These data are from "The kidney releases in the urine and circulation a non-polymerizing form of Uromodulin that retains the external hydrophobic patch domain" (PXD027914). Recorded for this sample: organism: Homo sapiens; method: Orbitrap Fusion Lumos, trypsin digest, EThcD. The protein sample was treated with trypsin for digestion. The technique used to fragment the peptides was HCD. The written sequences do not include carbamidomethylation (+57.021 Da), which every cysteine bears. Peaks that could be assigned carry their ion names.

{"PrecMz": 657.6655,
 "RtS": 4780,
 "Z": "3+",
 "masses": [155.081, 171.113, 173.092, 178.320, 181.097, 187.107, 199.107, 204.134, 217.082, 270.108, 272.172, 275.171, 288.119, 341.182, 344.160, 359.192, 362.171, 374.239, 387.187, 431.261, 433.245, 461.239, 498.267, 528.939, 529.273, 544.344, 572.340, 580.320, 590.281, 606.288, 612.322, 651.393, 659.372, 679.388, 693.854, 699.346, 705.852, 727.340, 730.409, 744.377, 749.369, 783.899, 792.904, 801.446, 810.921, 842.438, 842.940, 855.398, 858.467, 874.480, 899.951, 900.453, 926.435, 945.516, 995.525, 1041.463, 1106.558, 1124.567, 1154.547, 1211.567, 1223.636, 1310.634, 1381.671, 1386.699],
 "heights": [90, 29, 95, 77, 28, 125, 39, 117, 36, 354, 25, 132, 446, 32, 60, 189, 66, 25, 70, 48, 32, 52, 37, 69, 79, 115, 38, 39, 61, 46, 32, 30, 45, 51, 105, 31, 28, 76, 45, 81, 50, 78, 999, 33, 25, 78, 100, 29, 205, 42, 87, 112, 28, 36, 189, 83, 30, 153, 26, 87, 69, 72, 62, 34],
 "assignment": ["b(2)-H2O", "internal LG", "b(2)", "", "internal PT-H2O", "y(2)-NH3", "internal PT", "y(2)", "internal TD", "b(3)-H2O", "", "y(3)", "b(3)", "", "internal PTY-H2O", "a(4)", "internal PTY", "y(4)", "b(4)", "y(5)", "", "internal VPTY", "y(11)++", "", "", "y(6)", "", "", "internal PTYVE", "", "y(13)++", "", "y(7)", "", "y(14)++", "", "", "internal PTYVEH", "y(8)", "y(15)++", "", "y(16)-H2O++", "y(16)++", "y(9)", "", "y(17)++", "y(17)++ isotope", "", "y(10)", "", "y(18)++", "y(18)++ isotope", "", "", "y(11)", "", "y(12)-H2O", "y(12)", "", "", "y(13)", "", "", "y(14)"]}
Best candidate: ATDVPTYVEHGAADLGVAGK (prob. 99%)
Molecular formula: C86H135N23O30
Matched intensity: 81%
Backbone bonds with an ion: 17 of 19
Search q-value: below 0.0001
Stretches of unproven order: A1-T2, G19-K20